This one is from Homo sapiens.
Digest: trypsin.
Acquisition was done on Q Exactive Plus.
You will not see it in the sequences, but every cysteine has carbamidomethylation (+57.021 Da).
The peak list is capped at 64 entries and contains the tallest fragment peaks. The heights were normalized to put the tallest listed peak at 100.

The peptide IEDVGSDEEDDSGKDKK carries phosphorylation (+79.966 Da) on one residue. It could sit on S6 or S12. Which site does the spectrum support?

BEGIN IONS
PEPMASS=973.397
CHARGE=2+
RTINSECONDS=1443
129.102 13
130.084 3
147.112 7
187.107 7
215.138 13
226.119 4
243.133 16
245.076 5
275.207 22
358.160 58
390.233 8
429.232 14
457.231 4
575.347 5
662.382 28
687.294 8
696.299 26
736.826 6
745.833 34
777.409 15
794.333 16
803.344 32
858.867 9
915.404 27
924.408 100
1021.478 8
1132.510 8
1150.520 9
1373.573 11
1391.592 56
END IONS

So it is S6: IEDVGS[Phospho]DEEDDSGKDKK. Fits S6, not S12: y6 at 662.382, y7 at 777.409 and y10 at 1150.520.

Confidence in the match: 99%
What each peak is: 129.102 = y1-H2O; 130.084 = y1-NH3; 147.112 = y1; 215.138 = a2; 243.133 = b2; 245.076 = int. ED; 275.207 = y2; 358.160 = b3; 390.233 = y3; 429.232 = a4; 457.231 = b4; 575.347 = y5; 662.382 = y6; 696.299 = y13-H3PO4^2+; 745.833 = y14-H3PO4^2+; 777.409 = y7; 803.344 = y15-H3PO4^2+; 924.408 = prec-H3PO4^2+; 1021.478 = y9; 1132.510 = y10-H2O; 1150.520 = y10; 1391.592 = y13-H3PO4